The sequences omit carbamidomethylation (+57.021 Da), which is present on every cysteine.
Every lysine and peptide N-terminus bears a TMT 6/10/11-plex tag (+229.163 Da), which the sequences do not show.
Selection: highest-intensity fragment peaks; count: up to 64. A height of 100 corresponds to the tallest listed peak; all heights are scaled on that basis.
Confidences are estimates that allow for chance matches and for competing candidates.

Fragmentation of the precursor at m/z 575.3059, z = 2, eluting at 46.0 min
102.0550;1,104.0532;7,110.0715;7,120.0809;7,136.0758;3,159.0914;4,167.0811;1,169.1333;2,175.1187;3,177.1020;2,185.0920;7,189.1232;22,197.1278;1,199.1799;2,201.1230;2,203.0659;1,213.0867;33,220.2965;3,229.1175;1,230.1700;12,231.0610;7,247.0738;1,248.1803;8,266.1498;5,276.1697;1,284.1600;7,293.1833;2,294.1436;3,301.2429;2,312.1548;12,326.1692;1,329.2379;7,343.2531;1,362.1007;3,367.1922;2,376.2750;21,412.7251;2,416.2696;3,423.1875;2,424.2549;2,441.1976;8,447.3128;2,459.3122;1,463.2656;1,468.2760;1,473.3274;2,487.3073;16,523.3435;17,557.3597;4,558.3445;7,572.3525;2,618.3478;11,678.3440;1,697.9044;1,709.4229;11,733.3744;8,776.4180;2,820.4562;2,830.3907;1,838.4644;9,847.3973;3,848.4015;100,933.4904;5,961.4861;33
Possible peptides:
* VSAMDDLIG [confident, 99%]
Modifications: only the fixed ones
Formula: C46[13C]4H85N10[15N]O17S
Calculated mass: 1148.5950 Da
Bonds covered: 7 of 8
Matched peaks: 189.12 -> y2 | 329.24 -> b1 | 416.27 -> b2 | 487.31 -> b3 | 618.35 -> b4 | 733.37 -> b5 | 848.40 -> b6 | 961.49 -> b7 | 830.39 -> b6-H2O | 301.24 -> a1 | 459.31 -> a3 | 933.49 -> a7 | 201.12 -> int(DL-CO) | 203.07 -> int(DD-CO) | 229.12 -> int(DL) | 231.06 -> int(DD) | 247.07 -> int(MD) | 362.10 -> int(MDD) | 104.05 -> imm. M | 230.17 -> cleaved tag

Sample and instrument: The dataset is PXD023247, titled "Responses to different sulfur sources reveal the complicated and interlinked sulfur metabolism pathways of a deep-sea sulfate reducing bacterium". The origin of the sample is Oceanidesulfovibrio marinus. Sample details: run type: fraction series; strain: CS1; material: cells. The sample was digested using trypsin. Which instrument and fragmentation? Q Exactive Plus and HCD.